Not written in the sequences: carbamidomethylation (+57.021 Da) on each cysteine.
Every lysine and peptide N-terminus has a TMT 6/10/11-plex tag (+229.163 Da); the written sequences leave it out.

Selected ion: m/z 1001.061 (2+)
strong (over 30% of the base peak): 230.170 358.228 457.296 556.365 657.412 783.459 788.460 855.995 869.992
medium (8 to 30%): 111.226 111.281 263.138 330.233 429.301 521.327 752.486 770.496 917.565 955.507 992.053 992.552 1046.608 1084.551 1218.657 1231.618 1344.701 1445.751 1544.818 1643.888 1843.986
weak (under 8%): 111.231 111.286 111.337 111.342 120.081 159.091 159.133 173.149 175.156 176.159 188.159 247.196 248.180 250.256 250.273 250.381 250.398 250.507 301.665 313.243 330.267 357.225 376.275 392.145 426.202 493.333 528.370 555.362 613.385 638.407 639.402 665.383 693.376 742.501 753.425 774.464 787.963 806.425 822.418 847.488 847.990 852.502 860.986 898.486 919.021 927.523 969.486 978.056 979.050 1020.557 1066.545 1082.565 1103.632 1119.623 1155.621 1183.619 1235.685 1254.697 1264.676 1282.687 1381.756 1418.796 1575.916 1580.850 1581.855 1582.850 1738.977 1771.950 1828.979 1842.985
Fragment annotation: 263.138 = y2 +PF, 426.202 = y3 +Y, 783.459 = y4 +K, 898.486 = y5 +D, 955.507 = y6 +G, 1084.551 = y7 +E, 1231.618 = y8 +F, 1344.701 = y9 +I, 1445.751 = y10 +T, 1544.818 = y11 +V, 1643.888 = y12 +V, 358.228 = b1 +Q, 457.296 = b2 +V, 556.365 = b3 +V, 657.412 = b4 +T, 770.496 = b5 +I, 917.565 = b6 +F, 1046.608 = b7 +E, 1103.632 = b8 +G, 1218.657 = b9 +D, 1575.916 = b10 +K, 788.460 = b10(2+), 1738.977 = b11 +Y, 869.992 = b11(2+), 1066.545 = y7-H2O, 639.402 = b4-H2O, 752.486 = b5-H2O, 860.986 = b11-H2O(2+), 330.233 = a1, 429.301 = a2, 528.370 = a3, 742.501 = a5, 992.053 = precursor-H2O(2+), 992.552 = precursor-NH3(2+), 493.333 = internal KY-CO, 521.327 = internal KY, 693.376 = internal GDKY, 120.081 = immonium F, 230.170 = tag ion
First choice: QVVTIFEGDKYPF (99%)
Matched intensity: 78%
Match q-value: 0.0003
Observed mass: 2000.107 Da
Peptide ends: one end was not made by the enzyme
Stretches of unproven order: P12-F13

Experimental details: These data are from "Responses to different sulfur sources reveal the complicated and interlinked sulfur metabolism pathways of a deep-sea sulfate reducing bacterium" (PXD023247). Species of origin: Oceanidesulfovibrio marinus. Cleavage enzyme: trypsin. Acquired on Q Exactive Plus with HCD.